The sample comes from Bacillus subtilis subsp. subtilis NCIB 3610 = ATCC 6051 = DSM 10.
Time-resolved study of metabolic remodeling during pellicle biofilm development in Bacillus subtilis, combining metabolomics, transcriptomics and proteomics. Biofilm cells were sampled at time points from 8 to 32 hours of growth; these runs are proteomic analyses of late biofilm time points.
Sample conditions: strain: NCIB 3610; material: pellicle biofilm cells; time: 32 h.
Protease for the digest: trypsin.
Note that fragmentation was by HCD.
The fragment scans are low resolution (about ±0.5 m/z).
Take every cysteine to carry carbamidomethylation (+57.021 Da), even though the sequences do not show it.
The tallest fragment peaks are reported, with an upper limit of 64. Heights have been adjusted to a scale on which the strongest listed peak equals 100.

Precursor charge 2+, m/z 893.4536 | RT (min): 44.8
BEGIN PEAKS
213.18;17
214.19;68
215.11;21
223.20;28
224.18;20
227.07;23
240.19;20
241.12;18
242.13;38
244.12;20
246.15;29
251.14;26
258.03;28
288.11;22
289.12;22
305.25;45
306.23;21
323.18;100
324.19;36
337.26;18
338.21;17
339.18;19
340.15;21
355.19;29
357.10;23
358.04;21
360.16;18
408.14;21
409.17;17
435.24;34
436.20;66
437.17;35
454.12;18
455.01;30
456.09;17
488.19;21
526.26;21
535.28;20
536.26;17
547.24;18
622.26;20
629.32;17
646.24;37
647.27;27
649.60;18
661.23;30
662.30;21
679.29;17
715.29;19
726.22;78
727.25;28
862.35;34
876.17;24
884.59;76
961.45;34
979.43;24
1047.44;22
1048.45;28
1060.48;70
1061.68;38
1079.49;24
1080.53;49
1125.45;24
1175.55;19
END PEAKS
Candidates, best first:
* GRYSFDVVSNPEFLR (very high)
Modified residues: none | Intensity explained: 33% | Taxon: Bacillus subtilis | Neutral mass: 1784.893 Da | Order taken from the database: G1-R2, Y3-F5, S9-N10, P11-E12, L14-R15
What each peak is:
BEGIN PEAKS
213.18;17 (unknown)
214.19;68 (b2)
215.11;21 (unknown)
223.20;28 (unknown)
224.18;20 (unknown)
227.07;23 (unknown)
240.19;20 (unknown)
241.12;18 (unknown)
242.13;38 (unknown)
244.12;20 (unknown)
246.15;29 (unknown)
251.14;26 (unknown)
258.03;28 (unknown)
288.11;22 (y2)
289.12;22 (unknown)
305.25;45 (unknown)
306.23;21 (unknown)
323.18;100 (unknown)
324.19;36 (unknown)
337.26;18 (unknown)
338.21;17 (unknown)
339.18;19 (unknown)
340.15;21 (unknown)
355.19;29 (unknown)
357.10;23 (unknown)
358.04;21 (unknown)
360.16;18 (b3-17)
408.14;21 (unknown)
409.17;17 (unknown)
435.24;34 (y3)
436.20;66 (a4)
437.17;35 (unknown)
454.12;18 (unknown)
455.01;30 (unknown)
456.09;17 (unknown)
488.19;21 (unknown)
526.26;21 (unknown)
535.28;20 (unknown)
536.26;17 (unknown)
547.24;18 (y4-17)
622.26;20 (unknown)
629.32;17 (unknown)
646.24;37 (unknown)
647.27;27 (unknown)
649.60;18 (unknown)
661.23;30 (y5)
662.30;21 (unknown)
679.29;17 (unknown)
715.29;19 (unknown)
726.22;78 (b6)
727.25;28 (b6 13C)
862.35;34 (y7)
876.17;24 (unknown)
884.59;76 (prec-18^2)
961.45;34 (y8)
979.43;24 (unknown)
1047.44;22 (unknown)
1048.45;28 (unknown)
1060.48;70 (y9)
1061.68;38 (unknown)
1079.49;24 (unknown)
1080.53;49 (unknown)
1125.45;24 (b10)
1175.55;19 (y10)
END PEAKS